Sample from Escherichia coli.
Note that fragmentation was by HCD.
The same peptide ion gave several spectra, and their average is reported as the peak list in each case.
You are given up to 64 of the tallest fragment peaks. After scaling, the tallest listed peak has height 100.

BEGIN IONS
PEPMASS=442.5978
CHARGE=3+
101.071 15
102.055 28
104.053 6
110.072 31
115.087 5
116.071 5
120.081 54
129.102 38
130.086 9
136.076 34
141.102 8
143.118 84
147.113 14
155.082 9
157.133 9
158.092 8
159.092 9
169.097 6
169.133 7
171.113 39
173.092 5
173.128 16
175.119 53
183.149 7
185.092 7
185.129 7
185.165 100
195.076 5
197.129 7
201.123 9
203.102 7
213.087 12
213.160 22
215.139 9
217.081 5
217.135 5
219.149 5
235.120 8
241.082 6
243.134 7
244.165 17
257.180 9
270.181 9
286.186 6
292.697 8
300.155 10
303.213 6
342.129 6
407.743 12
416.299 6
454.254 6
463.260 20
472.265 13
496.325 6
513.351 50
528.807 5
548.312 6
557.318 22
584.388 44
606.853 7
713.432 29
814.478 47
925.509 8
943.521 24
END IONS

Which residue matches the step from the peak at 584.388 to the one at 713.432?
That is a gap of 129.044, so it matches glutamate (E) (residue mass 129.043).

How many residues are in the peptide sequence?
It has 12 residues.

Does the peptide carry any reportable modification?
Yes. Mods: deamidation on Q5.

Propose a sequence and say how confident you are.
  IVGLQ[Deamidated]TEAPLKR [firm]

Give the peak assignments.
102.055 is imm. E; 141.102 is AP-CO internal; 143.118 is GL-CO internal; 158.092 is y1-NH3; 169.097 is AP internal; 171.113 is GL internal; 175.119 is y1; 185.165 is a2; 213.160 is b2; 215.139 is LQ[Deamidated]-CO internal; 243.134 is LQ[Deamidated] internal; 257.180 is y4++; 270.181 is b3; 286.186 is y2-NH3; 292.697 is y5++; 300.155 is GLQ[Deamidated] internal; 303.213 is y2; 407.743 is y7++; 416.299 is y3; 463.260 is y8-H2O++; 472.265 is y8++; 496.325 is y4-NH3; 513.351 is y4; 528.807 is y9++; 548.312 is y10-H2O++; 557.318 is y10++; 584.388 is y5; 606.853 is y11++; 713.432 is y6; 814.478 is y7; 925.509 is y8-H2O; 943.521 is y8

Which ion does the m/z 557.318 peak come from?
m/z: 557.318 | Ion: y10++ | Description: the last 10 residues (GLQTEAPLKR), charge 2+

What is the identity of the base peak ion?
The peak at m/z 185.165 is the ion a2, which here means the first 2 residues (IV), charge 1+, minus CO.

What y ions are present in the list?
y1, y2, y3, y4, y5, y6, y7, y8, y9, y10 and y11.